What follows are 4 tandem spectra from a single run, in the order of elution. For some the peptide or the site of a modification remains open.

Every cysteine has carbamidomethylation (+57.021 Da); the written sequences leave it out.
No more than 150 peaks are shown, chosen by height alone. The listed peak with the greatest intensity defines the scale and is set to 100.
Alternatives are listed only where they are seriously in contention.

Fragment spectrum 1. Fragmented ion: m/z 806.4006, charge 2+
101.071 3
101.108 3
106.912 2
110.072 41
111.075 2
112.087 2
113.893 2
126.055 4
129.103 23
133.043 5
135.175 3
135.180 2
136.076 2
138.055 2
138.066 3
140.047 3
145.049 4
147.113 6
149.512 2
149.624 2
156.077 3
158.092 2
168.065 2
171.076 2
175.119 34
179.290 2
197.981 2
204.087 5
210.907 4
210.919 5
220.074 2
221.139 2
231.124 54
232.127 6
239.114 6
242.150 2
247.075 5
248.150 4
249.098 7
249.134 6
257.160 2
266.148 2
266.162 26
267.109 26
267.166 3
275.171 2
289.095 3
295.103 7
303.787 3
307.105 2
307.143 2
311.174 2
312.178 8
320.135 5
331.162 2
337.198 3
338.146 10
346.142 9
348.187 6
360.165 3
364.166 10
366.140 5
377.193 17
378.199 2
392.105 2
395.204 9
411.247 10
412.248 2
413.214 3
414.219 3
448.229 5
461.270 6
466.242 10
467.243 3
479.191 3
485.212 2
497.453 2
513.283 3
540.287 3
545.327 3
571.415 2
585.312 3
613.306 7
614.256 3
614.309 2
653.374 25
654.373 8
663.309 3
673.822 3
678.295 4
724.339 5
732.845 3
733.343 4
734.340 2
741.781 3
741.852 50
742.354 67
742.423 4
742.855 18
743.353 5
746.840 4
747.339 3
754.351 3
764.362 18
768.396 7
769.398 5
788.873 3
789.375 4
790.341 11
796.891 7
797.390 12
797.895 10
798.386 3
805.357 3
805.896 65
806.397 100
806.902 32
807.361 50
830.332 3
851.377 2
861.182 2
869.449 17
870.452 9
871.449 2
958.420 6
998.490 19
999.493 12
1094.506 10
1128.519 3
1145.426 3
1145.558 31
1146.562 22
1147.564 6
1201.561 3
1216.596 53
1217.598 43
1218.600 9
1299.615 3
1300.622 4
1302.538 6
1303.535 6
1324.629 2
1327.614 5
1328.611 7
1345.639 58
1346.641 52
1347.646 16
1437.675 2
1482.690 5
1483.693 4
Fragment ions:
m/z 101.108: a1
m/z 110.072: immonium H
m/z 111.075: immonium H 13C
m/z 112.087: immonium R-NH3
m/z 158.092: y1-NH3
m/z 175.119: y1
m/z 239.114: HE-CO internal
m/z 248.150: b2-H2O
m/z 249.098: HE-H2O internal
m/z 249.134: b2-NH3
m/z 266.162: b2
m/z 267.109: HE internal
m/z 267.166: b2 13C
m/z 312.178: y2
m/z 320.135: HEA-H2O internal
m/z 338.146: HEA internal
m/z 377.193: b3-H2O
m/z 378.199: b3-H2O 13C
m/z 395.204: b3
m/z 411.247: y3
m/z 412.248: y3 13C
m/z 448.229: b4-H2O
m/z 466.242: b4
m/z 467.243: b4 13C
m/z 485.212: HEAF internal
m/z 540.287: y4
m/z 585.312: a5
m/z 613.306: b5
m/z 614.309: b5 13C
m/z 653.374: y5
m/z 654.373: y5 13C
m/z 724.339: b6-H2O
m/z 732.845: y12-H2O 2+
m/z 733.343: y12-NH3 2+
m/z 741.852: y12 2+
m/z 742.354: b6
m/z 743.353: b6 13C
m/z 768.396: y6
m/z 769.398: y6 13C
m/z 796.891: prec-H2O 2+
m/z 797.390: prec-NH3 2+
m/z 797.895: prec-NH3 2+ 13C
m/z 805.896: prec 2+
m/z 806.397: prec 2+ 13C
m/z 806.902: prec 2+ 13C2
m/z 869.449: y7
m/z 870.452: y7 13C
m/z 871.449: y7 13C2
m/z 958.420: b8
m/z 998.490: y8
m/z 999.493: y8 13C
m/z 1145.558: y9
m/z 1146.562: y9 13C
m/z 1147.564: y9 13C2
m/z 1216.596: y10
m/z 1217.598: y10 13C
m/z 1218.600: y10 13C2
m/z 1299.615: b11
m/z 1300.622: b11 13C
m/z 1327.614: y11-H2O
m/z 1328.611: y11-NH3
m/z 1345.639: y11
m/z 1346.641: y11 13C
m/z 1347.646: y11 13C2
m/z 1482.690: y12
m/z 1483.693: y12 13C
Assignment: KHEAFETDLEVHR via the M+1 peak
How sure: secure
Backbone bonds with an ion: 12 of 12; From protein: Spectrin alpha chain, non-erythrocytic 1-like (LOC116308157, A0A6P8J9G7); Measured neutral mass: 1610.787 Da (M+1 peak)

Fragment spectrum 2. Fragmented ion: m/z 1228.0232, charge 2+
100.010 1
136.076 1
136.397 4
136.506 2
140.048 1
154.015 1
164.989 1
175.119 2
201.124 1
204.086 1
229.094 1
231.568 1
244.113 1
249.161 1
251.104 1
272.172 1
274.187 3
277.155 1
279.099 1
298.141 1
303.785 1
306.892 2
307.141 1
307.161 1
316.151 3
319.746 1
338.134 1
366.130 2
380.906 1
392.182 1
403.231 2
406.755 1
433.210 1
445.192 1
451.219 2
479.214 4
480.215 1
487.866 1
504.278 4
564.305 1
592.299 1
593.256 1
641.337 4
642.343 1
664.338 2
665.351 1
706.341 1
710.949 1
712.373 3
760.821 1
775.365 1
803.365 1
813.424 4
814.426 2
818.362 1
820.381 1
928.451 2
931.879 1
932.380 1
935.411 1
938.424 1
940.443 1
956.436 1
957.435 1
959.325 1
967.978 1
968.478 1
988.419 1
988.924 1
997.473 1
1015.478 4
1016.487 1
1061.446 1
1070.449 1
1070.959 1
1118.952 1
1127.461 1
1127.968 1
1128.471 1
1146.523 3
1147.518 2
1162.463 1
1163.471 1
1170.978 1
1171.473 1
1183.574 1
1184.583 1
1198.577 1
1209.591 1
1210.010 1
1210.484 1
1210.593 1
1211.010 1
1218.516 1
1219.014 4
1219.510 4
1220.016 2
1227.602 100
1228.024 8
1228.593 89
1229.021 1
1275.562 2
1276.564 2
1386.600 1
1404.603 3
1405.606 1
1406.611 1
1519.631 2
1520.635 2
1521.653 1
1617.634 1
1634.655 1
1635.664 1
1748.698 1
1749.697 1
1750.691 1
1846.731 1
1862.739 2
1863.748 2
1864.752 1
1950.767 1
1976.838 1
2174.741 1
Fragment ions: none
Assignment: no reliable match
Measured neutral mass: 2454.032 Da

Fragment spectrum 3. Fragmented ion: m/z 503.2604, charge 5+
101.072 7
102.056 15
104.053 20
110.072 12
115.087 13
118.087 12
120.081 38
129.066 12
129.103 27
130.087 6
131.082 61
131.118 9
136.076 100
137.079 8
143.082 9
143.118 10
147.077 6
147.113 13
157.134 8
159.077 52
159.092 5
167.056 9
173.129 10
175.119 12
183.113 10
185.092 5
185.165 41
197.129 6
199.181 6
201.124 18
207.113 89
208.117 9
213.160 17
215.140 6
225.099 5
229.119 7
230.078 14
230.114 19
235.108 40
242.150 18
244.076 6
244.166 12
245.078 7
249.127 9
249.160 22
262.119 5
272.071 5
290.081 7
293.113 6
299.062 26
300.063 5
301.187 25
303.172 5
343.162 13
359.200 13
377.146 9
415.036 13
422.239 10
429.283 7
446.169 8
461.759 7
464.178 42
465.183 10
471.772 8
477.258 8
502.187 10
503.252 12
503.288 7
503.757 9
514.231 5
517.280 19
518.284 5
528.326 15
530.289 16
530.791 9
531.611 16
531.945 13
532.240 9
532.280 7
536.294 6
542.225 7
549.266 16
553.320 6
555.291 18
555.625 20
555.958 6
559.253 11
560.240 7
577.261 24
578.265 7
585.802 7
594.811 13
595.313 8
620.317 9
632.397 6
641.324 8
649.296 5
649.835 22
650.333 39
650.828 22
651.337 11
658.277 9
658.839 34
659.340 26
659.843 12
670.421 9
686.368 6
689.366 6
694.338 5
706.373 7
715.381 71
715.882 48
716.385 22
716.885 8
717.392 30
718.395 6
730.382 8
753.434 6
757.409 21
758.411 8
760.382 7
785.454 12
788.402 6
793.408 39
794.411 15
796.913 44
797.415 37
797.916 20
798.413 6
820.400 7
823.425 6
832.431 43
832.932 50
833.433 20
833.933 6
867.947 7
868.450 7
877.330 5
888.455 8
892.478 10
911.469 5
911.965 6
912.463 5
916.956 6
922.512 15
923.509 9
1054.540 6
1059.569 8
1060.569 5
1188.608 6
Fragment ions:
m/z 101.072: immonium Q
m/z 102.056: immonium E
m/z 110.072: immonium H
m/z 115.087: AA-CO internal
m/z 120.081: immonium F
m/z 129.103: y1-H2O
m/z 130.087: y1-NH3
m/z 131.082: SA-CO internal
m/z 136.076: immonium Y
m/z 137.079: immonium Y 13C
m/z 143.082: AA internal
m/z 147.113: y1
m/z 159.077: SA internal
m/z 173.129: IS-CO internal
m/z 183.113: IS-H2O internal
m/z 201.124: IS internal
m/z 207.113: a2
m/z 208.117: a2 13C
m/z 229.119: DL internal
m/z 230.078: ND internal
m/z 230.114: SAA internal
m/z 235.108: b2
m/z 242.150: IQ internal
m/z 244.166: y2
m/z 262.119: FN internal
m/z 301.187: y3
m/z 343.162: NDL internal
m/z 377.146: FND internal
m/z 429.283: y4
m/z 446.169: b4-H2O
m/z 461.759: y8 2+
m/z 464.178: b4
m/z 465.183: b4 13C
m/z 477.258: y12 3+
m/z 530.289: y9 2+
m/z 530.791: y9 2+ 13C
m/z 531.611: y13 3+
m/z 531.945: y13 3+ 13C
m/z 532.280: y13 3+ 13C2
m/z 549.266: a5
m/z 555.291: y14 3+
m/z 555.625: y14 3+ 13C
m/z 555.958: y14 3+ 13C2
m/z 559.253: b5-H2O
m/z 560.240: b5-NH3
m/z 577.261: b5
m/z 578.265: b5 13C
m/z 585.802: y10-H2O 2+
m/z 594.811: y10 2+
m/z 595.313: y10 2+ 13C
m/z 649.835: y11-H2O 2+
m/z 650.333: y11-NH3 2+
m/z 650.828: y11-NH3 2+ 13C
m/z 658.839: y11 2+
m/z 659.340: y11 2+ 13C
m/z 659.843: y11 2+ 13C2
m/z 670.421: y6
m/z 706.373: y12-H2O 2+
m/z 715.381: y12 2+
m/z 715.882: y12 2+ 13C
m/z 716.385: y12 2+ 13C2
m/z 716.885: y12 2+ 13C3
m/z 785.454: y7
m/z 788.402: y13-NH3 2+
m/z 796.913: y13 2+
m/z 797.415: y13 2+ 13C
m/z 797.916: y13 2+ 13C2
m/z 798.413: y13 2+ 13C3
m/z 823.425: y14-H2O 2+
m/z 832.431: y14 2+
m/z 832.932: y14 2+ 13C
m/z 833.433: y14 2+ 13C2
m/z 833.933: y14 2+ 13C3
m/z 867.947: y15 2+
m/z 868.450: y15 2+ 13C
m/z 911.469: y16 2+
m/z 911.965: y16 2+ 13C
m/z 912.463: y16 2+ 13C2
m/z 922.512: y8
m/z 923.509: y8 13C
m/z 1059.569: y9
m/z 1060.569: y9 13C
m/z 1188.608: y10
Assignment: SFNDLISAAYIQEHHDQLKGPK via the M+1 peak
How sure: secure
Backbone bonds with an ion: 18 of 21; From protein: Endothelin-converting enzyme 1-like (LOC116299037, A0A6P8I6D8); Measured neutral mass: 2511.266 Da (M+1 peak)

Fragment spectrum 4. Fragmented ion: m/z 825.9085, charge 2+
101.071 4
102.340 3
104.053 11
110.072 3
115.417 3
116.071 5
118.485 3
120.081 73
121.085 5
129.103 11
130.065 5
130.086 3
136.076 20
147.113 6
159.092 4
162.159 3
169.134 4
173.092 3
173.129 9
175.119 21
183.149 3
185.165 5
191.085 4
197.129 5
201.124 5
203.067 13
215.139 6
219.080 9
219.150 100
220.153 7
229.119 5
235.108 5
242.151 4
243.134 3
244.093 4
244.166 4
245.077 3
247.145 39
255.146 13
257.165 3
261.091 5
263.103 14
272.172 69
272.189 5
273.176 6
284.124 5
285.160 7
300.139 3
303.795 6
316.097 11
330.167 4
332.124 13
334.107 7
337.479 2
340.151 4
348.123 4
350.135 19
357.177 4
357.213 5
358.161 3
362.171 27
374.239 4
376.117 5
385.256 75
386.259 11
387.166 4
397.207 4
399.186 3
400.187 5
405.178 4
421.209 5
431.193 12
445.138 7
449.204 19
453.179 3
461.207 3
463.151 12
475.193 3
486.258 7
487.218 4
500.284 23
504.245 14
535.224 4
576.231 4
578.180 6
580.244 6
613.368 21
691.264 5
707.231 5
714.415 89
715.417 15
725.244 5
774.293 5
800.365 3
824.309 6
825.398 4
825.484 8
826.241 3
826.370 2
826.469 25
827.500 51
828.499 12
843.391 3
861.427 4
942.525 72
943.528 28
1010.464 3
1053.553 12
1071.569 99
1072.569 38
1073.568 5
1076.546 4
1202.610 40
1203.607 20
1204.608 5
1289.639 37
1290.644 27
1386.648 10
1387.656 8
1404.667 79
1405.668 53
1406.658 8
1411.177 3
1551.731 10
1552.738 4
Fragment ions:
m/z 104.053: immonium M
m/z 120.081: immonium F
m/z 121.085: immonium F 13C
m/z 175.119: y1
m/z 191.085: SM-CO internal
m/z 197.129: IT-H2O internal
m/z 201.124: DI-CO internal
m/z 203.067: N[Deamidated]S internal
m/z 215.139: IT internal
m/z 219.080: SM internal
m/z 219.150: a2
m/z 220.153: a2 13C
m/z 229.119: DI internal
m/z 235.108: FN[Deamidated]-CO internal
m/z 245.077: ED internal
m/z 247.145: b2
m/z 255.146: y2-NH3
m/z 261.091: ME internal
m/z 263.103: FN[Deamidated] internal
m/z 272.172: y2
m/z 273.176: y2 13C
m/z 316.097: N[Deamidated]SM-H2O internal
m/z 330.167: DIT internal
m/z 332.124: FN[Deamidated]S-H2O internal
m/z 334.107: N[Deamidated]SM internal
m/z 340.151: EDI-H2O internal
m/z 348.123: SME internal
m/z 350.135: FN[Deamidated]S internal
m/z 358.161: EDI internal
m/z 362.171: b3
m/z 376.117: MED internal
m/z 385.256: y3
m/z 386.259: y3 13C
m/z 421.209: a4
m/z 431.193: b4-H2O
m/z 449.204: b4
m/z 463.151: N[Deamidated]SME internal
m/z 500.284: y4
m/z 580.244: b5
m/z 613.368: y5
m/z 714.415: y6
m/z 715.417: y6 13C
m/z 942.525: y8
m/z 943.528: y8 13C
m/z 1053.553: y9-H2O
m/z 1071.569: y9
m/z 1072.569: y9 13C
m/z 1073.568: y9 13C2
m/z 1202.610: y10
m/z 1203.607: y10 13C
m/z 1204.608: y10 13C2
m/z 1289.639: y11
m/z 1290.644: y11 13C
m/z 1386.648: y12-H2O
m/z 1387.656: y12-H2O 13C
m/z 1404.667: y12
m/z 1405.668: y12 13C
m/z 1551.731: y13
m/z 1552.738: y13 13C
Assignment: VFN[Deamidated]SMEDITLDIPR
How sure: secure
Precursor error: +3.3 ppm; Backbone bonds with an ion: 12 of 13; From protein: Programmed cell death protein 4 (LOC116296343, A0A6P8HUW4); Measured neutral mass: 1649.802 Da

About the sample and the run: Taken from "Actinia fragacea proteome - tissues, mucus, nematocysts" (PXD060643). Sample organism: Actinia fragacea. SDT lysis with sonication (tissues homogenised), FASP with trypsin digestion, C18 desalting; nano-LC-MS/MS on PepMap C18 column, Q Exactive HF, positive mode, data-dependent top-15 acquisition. Sample details: extract: SDT buffer protein extract, trypsin digest. Peptides were generated by digestion with trypsin. Run on Q Exactive HF, fragmented with HCD.